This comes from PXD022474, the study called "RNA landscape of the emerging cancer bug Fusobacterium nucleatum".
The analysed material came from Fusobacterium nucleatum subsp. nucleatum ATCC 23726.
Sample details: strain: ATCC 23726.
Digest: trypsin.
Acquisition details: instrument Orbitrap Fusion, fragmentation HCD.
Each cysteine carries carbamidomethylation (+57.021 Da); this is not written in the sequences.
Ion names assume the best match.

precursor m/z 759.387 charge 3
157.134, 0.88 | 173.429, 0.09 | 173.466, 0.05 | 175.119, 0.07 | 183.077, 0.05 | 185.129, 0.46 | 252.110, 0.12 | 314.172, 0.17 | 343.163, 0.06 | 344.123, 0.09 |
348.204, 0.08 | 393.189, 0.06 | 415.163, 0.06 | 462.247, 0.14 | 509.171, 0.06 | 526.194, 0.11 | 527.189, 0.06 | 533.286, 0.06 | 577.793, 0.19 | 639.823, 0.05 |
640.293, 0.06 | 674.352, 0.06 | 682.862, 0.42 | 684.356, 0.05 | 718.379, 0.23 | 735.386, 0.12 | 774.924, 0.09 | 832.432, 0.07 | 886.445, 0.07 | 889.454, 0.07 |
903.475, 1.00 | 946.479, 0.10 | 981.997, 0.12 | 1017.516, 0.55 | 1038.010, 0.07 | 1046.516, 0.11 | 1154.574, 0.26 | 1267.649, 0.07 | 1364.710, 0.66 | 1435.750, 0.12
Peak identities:
y1 +R	175.12
y6	735.39
y8 +PA	903.48
y9 +N	1017.52
y10 +H	1154.57
y10++	577.79
y11 +L	1267.65
y12 +P	1364.71
y12++	682.86
y13 +A	1435.75
y13++	718.38
y14++ +L	774.92
y15++ +D	832.43
y16++ +N	889.45
y17++ +N	946.48
y18++ +A	982.00
y19++ +E	1046.52
b2 +AI	185.13
b3 +E	314.17
y8-NH3	886.45
y12-NH3++	674.35
y19-NH3++	1038.01
a2	157.13
int. HN	252.11
int. NDL	343.16
int. NND	344.12
int. PLH	348.20
int. PLHN	462.25
Candidates, best first: {"AIEANNDLAPLHNPANLM[Dioxidation]GIR": 0.85, "anything else": 0.15}
Molecular formula: C96H158N30O32S; Intensity explained: 89%; Measured neutral mass: 2275.139 Da